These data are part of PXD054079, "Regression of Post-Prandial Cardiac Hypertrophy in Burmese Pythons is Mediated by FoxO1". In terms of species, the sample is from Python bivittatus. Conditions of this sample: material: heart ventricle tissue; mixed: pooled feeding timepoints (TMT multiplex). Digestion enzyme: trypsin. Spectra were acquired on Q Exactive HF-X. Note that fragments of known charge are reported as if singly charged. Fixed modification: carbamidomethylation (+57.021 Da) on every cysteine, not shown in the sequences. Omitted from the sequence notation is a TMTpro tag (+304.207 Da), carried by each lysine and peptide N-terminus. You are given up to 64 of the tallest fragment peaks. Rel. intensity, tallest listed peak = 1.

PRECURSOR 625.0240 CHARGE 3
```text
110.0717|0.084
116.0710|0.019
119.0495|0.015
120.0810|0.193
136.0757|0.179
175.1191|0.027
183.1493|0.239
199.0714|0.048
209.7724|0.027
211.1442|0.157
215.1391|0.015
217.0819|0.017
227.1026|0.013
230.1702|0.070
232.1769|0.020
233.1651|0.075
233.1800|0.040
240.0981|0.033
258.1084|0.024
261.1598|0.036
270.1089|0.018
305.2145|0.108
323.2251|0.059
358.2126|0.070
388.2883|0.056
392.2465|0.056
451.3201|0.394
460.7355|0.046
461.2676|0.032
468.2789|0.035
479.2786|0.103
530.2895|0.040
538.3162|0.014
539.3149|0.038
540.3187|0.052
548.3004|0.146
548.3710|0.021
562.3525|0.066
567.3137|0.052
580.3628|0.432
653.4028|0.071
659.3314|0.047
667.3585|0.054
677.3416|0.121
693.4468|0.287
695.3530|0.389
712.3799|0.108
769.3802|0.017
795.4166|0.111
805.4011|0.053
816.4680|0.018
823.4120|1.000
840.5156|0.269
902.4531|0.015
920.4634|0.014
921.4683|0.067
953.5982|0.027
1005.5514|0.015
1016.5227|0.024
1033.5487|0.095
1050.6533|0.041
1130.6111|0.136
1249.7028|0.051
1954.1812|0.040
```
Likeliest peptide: SSSEQPLFLEK
How sure: 0.99
Modified residues: only the fixed ones; Chemical formula: C72[13C]14H139N15[15N]4O26; Calculated mass: 1872.0490 Da; Precursor error: +0.6 ppm; Share of listed intensity explained: 76%; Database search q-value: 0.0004; From protein: Microtubule-associated protein (MAP4, A0A9F5IVT9); Location: 1423-1433; Species: Python bivittatus
What each peak is: b5 823.4120, y2 580.3628, y1 451.3201, b4 695.3530, y3 693.4468, y4 840.5156, PL-CO internal 183.1493, immonium F 120.0810, PL internal 211.1442, b3-H2O 548.3004, b4-H2O 677.3416, a5 795.4166, whole tag 305.2145, b2 479.2786, b7 1033.5487, LF-CO internal 233.1651, PLF internal 358.2126, y2-H2O 562.3525, b1 392.2465, a4 667.3585, b5-H2O 805.4011, SE-H2O internal 199.0714, y6 1050.6533, LF internal 261.1598, EQ-H2O internal 240.0981, b2-H2O 461.2676, y5 953.5982, b7-NH3 1016.5227, EQ internal 258.1084, SE internal 217.0819, a7 1005.5514, b6-H2O 902.4531, b6 920.4634, a3 538.3162